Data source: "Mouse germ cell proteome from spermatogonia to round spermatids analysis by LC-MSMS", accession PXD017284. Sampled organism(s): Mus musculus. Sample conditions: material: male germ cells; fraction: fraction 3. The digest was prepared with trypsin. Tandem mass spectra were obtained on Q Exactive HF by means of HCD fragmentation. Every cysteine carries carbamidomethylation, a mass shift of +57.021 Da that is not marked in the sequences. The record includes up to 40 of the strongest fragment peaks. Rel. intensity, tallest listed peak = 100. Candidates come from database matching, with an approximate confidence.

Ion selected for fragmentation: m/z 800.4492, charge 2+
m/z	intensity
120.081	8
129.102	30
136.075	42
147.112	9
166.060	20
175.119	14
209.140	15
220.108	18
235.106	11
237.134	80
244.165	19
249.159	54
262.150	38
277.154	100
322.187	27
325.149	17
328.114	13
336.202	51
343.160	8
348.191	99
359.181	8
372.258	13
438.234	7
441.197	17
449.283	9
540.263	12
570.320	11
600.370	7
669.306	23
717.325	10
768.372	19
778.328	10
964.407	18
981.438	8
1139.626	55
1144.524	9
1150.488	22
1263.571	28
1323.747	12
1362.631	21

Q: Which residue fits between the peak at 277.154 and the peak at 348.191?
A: Difference 71.037, in line with alanine (A) (residue mass 71.037).

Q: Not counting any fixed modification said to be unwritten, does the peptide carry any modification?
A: No, there is none to report.

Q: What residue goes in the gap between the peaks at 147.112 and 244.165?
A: The spacing of 97.053 matches proline (P), whose residue mass is 97.053.

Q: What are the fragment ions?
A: {"y1": 147.112, "y2": 244.165, "y3": 372.258, "y5": 600.370, "y10": 1139.626, "y10^2": 570.320, "y12": 1323.747, "b2": 277.154, "b3": 348.191, "y1-H2O": 129.102, "a2": 249.159, "int. YA": 235.106, "int. PDD": 328.114, "int. LPDD": 441.197, "int. PDDLV": 540.263, "int. PDDLVE": 669.306, "imm. Y": 136.075}

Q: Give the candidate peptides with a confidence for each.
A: IYALPDDLVEVKPK
Confidence: 0.99

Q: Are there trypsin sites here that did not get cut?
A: It has none.